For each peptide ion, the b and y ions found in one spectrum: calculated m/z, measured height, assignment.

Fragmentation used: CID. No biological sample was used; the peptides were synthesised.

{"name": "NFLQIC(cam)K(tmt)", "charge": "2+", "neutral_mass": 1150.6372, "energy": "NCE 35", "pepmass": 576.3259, "mz": [262.119, 375.203, 376.276, 389.228, 445.770, 503.261, 519.304, 536.306, 616.345, 649.390, 776.376, 777.449, 890.533], "intensity": [180, 450, 659, 60, 579, 280, 60, 999, 470, 599, 170, 579, 200], "assignment": ["b2", "b3", "y1", "y4^2", "y5^2", "b4", "y6^2", "y2", "b5", "y3", "b6", "y4", "y5"]}

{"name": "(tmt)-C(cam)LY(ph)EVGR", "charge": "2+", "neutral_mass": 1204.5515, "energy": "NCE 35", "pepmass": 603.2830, "mz": [175.119, 232.140, 331.209, 390.201, 408.686, 460.251, 503.285, 703.281, 746.315, 816.365, 875.357, 974.426, 1031.447], "intensity": [90, 300, 709, 320, 40, 80, 330, 200, 270, 420, 999, 819, 569], "assignment": ["y1", "y2", "y3", "b1", "y6^2", "y4", "b2", "y5", "b3", "y6", "b4", "b5", "b6"]}

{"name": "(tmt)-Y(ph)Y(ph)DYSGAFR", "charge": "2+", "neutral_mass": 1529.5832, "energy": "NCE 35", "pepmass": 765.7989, "mz": [322.187, 393.224, 450.246, 473.200, 537.278, 700.341, 716.230, 815.368, 831.256, 994.320, 1058.398, 1081.352, 1138.373, 1209.410, 1356.479], "intensity": [40, 30, 70, 80, 70, 569, 999, 20, 519, 70, 40, 10, 20, 70, 80], "assignment": ["y2", "y3", "y4", "b1", "y5", "y6", "b2", "y7", "b3", "b4", "y8", "b5", "b6", "b7", "b8"]}

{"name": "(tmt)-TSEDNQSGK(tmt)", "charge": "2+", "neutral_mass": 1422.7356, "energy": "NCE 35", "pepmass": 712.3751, "mz": [331.218, 376.276, 418.250, 433.297, 520.329, 547.292, 648.388, 662.319, 762.431, 776.362, 877.458, 904.421, 991.453, 1006.500, 1048.474, 1093.532], "intensity": [80, 90, 40, 110, 200, 170, 130, 999, 869, 90, 180, 110, 60, 60, 50, 160], "assignment": ["b1", "y1", "b2", "y2", "y3", "b3", "y4", "b4", "y5", "b5", "y6", "b6", "b7", "y7", "b8", "y8"]}

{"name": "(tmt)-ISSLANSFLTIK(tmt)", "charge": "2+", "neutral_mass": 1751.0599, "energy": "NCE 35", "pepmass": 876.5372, "mz": [343.254, 376.276, 430.286, 489.360, 517.318, 590.407, 618.382, 630.402, 661.898, 701.440, 703.492, 705.414, 815.482, 850.560, 902.514, 937.592, 1049.583, 1051.635, 1122.672, 1162.667, 1235.756, 1263.715, 1322.788, 1376.799, 1409.820], "intensity": [270, 729, 180, 430, 380, 579, 10, 549, 10, 539, 519, 10, 430, 360, 310, 380, 360, 609, 719, 659, 240, 400, 270, 200, 999], "assignment": ["b1", "y1", "b2", "y2", "b3", "y3", "y9^2", "b4", "y10^2", "b5", "y4", "y11^2", "b6", "y5", "b7", "y6", "b8", "y7", "y8", "b9", "y9", "b10", "y10", "b11", "y11"]}

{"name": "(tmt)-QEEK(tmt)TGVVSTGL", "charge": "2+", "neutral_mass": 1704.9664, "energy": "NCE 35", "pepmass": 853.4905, "mz": [358.229, 487.271, 566.324, 610.358, 616.314, 665.393, 674.880, 708.909, 733.409, 759.432, 787.943, 973.572, 1074.620, 1090.667, 1131.641, 1219.710, 1230.709, 1329.778, 1348.752, 1416.810], "intensity": [20, 100, 260, 10, 589, 999, 20, 480, 10, 230, 400, 50, 30, 70, 30, 70, 70, 40, 20, 10], "assignment": ["b1", "b2", "b6^2", "y10^2", "b3", "b8^2", "y11^2", "b9^2", "y8", "b10^2", "b11^2", "b4", "b5", "y9", "b6", "y10", "b7", "b8", "y11", "b9"]}

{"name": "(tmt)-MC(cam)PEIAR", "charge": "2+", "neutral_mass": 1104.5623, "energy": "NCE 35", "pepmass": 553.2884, "mz": [175.119, 246.156, 359.240, 361.211, 488.283, 521.241, 585.336, 618.294, 745.366, 747.337, 860.421, 931.458], "intensity": [190, 40, 480, 230, 20, 430, 260, 10, 410, 999, 370, 380], "assignment": ["y1", "y2", "y3", "b1", "y4", "b2", "y5", "b3", "y6", "b4", "b5", "b6"]}

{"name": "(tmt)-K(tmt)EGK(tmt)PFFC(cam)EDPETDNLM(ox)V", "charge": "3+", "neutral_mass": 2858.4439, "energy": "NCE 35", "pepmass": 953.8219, "mz": [358.739, 565.879, 587.428, 687.939, 708.323, 716.471, 761.473, 773.492, 837.366, 841.489, 906.010, 934.419, 963.524, 1076.571, 1127.095, 1130.750, 1184.609, 1241.630, 1298.172, 1926.040], "intensity": [10, 70, 20, 30, 10, 30, 50, 20, 20, 20, 110, 180, 999, 140, 40, 30, 180, 200, 310, 10], "assignment": ["b2^2", "b4^2", "b1", "b6^2", "y6", "b2", "b7^2", "b3", "y7", "b8^2", "b9^2", "y8", "b10^2", "b12^2", "b13^2", "b4", "b14^2", "b15^2", "b16^2", "b10"]}

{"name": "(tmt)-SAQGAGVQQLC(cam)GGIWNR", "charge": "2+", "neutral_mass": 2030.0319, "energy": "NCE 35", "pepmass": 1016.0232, "mz": [289.162, 317.202, 388.239, 475.241, 488.245, 516.298, 573.319, 588.325, 616.304, 644.357, 645.347, 694.349, 701.378, 702.368, 729.867, 800.446, 822.407, 857.926, 862.399, 928.505, 975.483, 1056.564, 1103.542, 1169.648, 1231.600, 1329.678, 1330.668, 1386.700, 1387.690, 1443.721, 1458.727, 1515.749, 1556.805, 1643.807, 1714.844, 1742.885, 1856.927], "intensity": [40, 170, 280, 200, 140, 569, 490, 100, 250, 539, 220, 10, 669, 619, 30, 749, 20, 20, 729, 549, 480, 539, 440, 579, 769, 340, 340, 140, 999, 190, 300, 939, 410, 270, 310, 110, 250], "assignment": ["y2", "b1", "b2", "y3", "y8^2", "b3", "b4", "y4", "y10^2", "b5", "y5", "y12^2", "b6", "y6", "y13^2", "b7", "y15^2", "y16^2", "y7", "b8", "y8", "b9", "y9", "b10", "y10", "b11", "y11", "b12", "y12", "b13", "y13", "y14", "b14", "y15", "y16", "b15", "b16"]}

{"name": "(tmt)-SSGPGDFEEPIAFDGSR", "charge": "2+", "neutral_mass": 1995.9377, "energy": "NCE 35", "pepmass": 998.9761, "mz": [317.202, 319.172, 404.234, 434.199, 461.256, 581.268, 615.330, 652.305, 730.357, 765.389, 862.442, 877.425, 991.484, 1006.468, 1120.527, 1135.510, 1232.563, 1267.595, 1345.647, 1382.622, 1416.684, 1439.644, 1536.697, 1563.753, 1593.718, 1678.780, 1680.750, 1822.833], "intensity": [40, 260, 70, 30, 90, 50, 40, 70, 999, 20, 559, 90, 30, 130, 60, 400, 20, 819, 100, 40, 70, 20, 80, 40, 90, 400, 90, 20], "assignment": ["b1", "y3", "b2", "y4", "b3", "y5", "b5", "y6", "b6", "y7", "y8", "b7", "y9", "b8", "y10", "b9", "b10", "y11", "b11", "y12", "b12", "y13", "y14", "b13", "y15", "b14", "y16", "b16"]}